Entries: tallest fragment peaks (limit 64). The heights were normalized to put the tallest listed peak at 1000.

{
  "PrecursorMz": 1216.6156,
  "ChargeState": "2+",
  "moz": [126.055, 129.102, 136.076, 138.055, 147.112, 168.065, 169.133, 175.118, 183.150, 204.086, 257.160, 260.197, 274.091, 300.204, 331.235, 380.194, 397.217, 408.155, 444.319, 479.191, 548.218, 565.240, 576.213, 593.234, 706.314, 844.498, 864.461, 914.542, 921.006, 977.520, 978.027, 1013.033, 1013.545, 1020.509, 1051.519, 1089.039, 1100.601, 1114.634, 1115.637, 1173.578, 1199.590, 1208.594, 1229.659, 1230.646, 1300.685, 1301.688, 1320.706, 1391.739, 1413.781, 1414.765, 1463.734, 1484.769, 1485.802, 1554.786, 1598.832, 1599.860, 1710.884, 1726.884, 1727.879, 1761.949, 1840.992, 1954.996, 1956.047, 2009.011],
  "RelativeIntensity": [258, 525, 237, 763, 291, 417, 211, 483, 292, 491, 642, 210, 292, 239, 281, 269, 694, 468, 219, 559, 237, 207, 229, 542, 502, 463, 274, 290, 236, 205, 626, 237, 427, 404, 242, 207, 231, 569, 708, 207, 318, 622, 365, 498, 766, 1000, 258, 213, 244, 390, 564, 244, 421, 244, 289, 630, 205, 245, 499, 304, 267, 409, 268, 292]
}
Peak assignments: {"y1 +K": 147.112, "y2 +L": 260.197, "y3 +A": 331.235, "y4 +L": 444.319, "y8": 914.542, "y10 +AE": 1114.634, "y11 +D": 1229.659, "y12 +A": 1300.685, "y13 +I": 1413.781, "y15 +NA": 1598.832, "y16 +Q": 1726.884, "y18++ +NL": 977.520, "y19++ +A": 1013.033, "b2 +KQ": 257.160, "b3 +C(triox)": 408.155, "b4 +A": 479.191, "b5 +N": 593.234, "b6 +L": 706.314, "b19++": 1051.519, "y1-H2O": 129.102, "b5-NH3": 576.213, "a5": 565.240, "y10 isotope": 1115.637, "y12 isotope": 1301.688, "y16 isotope": 1727.879}
Candidate peptides:
1) KQC(triox)ANLQNAIADAEQRGELALK (prob. 75%)

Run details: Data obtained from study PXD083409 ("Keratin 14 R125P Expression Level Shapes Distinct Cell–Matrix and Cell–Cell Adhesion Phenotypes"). The sample was sourced from Homo sapiens. Experimental condition: material: integrin adhesion complexes from keratinocytes; time: 72 h culture; extract: DTBP-crosslinked integrin adhesion complex isolation, in-gel trypsin digestion. The digesting enzyme was trypsin. The instrument in this experiment was Q Exactive HF.